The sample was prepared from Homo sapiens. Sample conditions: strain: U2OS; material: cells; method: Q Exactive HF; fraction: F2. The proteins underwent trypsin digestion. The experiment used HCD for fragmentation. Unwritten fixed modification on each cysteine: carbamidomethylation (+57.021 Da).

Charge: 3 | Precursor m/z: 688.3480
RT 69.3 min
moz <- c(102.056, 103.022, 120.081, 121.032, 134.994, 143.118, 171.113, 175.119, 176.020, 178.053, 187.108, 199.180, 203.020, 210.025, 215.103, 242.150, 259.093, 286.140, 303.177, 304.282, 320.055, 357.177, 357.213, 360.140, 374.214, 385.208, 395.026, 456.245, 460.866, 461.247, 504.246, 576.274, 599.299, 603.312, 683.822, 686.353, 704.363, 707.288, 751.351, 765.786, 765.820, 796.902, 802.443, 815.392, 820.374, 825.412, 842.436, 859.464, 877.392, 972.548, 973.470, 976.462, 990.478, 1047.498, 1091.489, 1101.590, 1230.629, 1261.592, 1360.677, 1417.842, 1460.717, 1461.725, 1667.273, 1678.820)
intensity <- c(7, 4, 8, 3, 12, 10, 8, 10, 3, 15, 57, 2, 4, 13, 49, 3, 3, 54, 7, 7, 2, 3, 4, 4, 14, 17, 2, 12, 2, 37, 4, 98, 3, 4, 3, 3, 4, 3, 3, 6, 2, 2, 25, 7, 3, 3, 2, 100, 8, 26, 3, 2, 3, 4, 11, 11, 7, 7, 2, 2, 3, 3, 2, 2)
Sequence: DVAVAFTEEELGLLDSAQR (99%)
Mods: none
Theoretical neutral mass: 2062.0219 Da
Precursor mass error: +0.1 ppm
Share of listed intensity explained: 82%
Cleavages seen: 16 of 18
Source protein: Zinc finger protein 235 (ZNF235, Q14590)
Protein positions: 12-30
Neutral mass: 2062.022 Da
Residues the ladder does not order: D1-V2
Peak annotations: {"y1": 175.119, "y2": 303.177, "y3": 374.214, "y4": 461.247, "y5": 576.274, "y7": 802.443, "y8": 859.464, "y9": 972.548, "y10": 1101.590, "y11": 1230.629, "y13": 1460.717, "y15": 1678.820, "b2": 215.103, "b3": 286.140, "b4": 385.208, "b5": 456.245, "b6": 603.312, "b7": 704.363, "b10": 1091.489, "b12": 1261.592, "y8-17": 842.436, "b7-18": 686.353, "b8-18": 815.392, "a2": 187.108, "a4": 357.213, "int VA-28": 143.118, "int VA": 171.113, "int AVA": 242.150, "int EE": 259.093, "int TEE": 360.140, "imm. E": 102.056, "imm. F": 120.081, "y13 isotope": 1461.725}